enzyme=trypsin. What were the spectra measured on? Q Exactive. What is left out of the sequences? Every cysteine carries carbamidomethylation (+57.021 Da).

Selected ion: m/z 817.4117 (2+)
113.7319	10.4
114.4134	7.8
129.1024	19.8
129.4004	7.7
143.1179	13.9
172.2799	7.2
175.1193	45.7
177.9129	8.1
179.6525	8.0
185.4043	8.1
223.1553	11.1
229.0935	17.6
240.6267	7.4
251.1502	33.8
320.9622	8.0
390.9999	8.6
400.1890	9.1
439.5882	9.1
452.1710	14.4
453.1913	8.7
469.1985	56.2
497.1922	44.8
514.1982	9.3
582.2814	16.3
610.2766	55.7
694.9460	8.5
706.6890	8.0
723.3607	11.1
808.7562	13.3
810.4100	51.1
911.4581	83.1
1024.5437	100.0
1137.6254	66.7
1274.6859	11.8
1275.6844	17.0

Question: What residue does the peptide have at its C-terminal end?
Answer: R, that is, arginine.

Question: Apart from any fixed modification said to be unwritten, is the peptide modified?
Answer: No reportable modification.

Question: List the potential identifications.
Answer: GGNMHLITGTSNYLR
Probability: 0.99

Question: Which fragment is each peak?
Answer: 1024.54 y9, 911.46 y8, 1137.63 y10, 469.20 a5, 610.28 b6, 810.41 y7, 175.12 y1, 497.19 b5, 251.15 internal HL, 229.09 b3, 1275.68 y11 13C, 582.28 a6, 1274.69 y11, 723.36 b7, 223.16 internal HL-CO